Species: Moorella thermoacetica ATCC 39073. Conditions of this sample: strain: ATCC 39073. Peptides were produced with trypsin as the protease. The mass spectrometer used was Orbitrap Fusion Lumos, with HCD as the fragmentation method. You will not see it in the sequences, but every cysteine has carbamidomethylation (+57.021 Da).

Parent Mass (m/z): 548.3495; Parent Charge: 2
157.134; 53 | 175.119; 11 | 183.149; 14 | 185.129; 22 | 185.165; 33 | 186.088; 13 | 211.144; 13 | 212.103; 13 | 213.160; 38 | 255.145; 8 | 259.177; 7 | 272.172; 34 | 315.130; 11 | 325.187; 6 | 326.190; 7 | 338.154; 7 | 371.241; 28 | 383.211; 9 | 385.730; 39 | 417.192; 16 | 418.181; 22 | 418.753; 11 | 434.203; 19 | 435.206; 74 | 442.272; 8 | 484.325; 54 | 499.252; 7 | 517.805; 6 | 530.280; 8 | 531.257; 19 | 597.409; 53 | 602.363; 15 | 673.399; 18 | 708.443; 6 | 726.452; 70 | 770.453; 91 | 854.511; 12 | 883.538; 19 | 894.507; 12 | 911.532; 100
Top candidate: VILPAASVVAR, 0.99
Modified residues: none
Monoisotopic mass: 1094.6812 Da
Mass error: +3.0 ppm
Share of listed intensity explained: 27%
Cleavages seen: 5 of 10
Labelled peaks:
| m/z | ion |
|---|---|
| 175.119 | y1 |
| 185.165 | a2 |
| 213.160 | b2 |
| 385.730 | y8^2+ |
| 442.272 | y9^2+ |
| 602.363 | y6 |
| 673.399 | y7 |
| 770.453 | y8 |
| 883.538 | y9 |
Likely interfering peptide: ALGQEIIVPR (2+), giving b2 185.129, y2 272.172, y3 371.241, y4 484.325, b5 499.252, y5 597.409, y6 726.452, y7 854.511, y8 911.532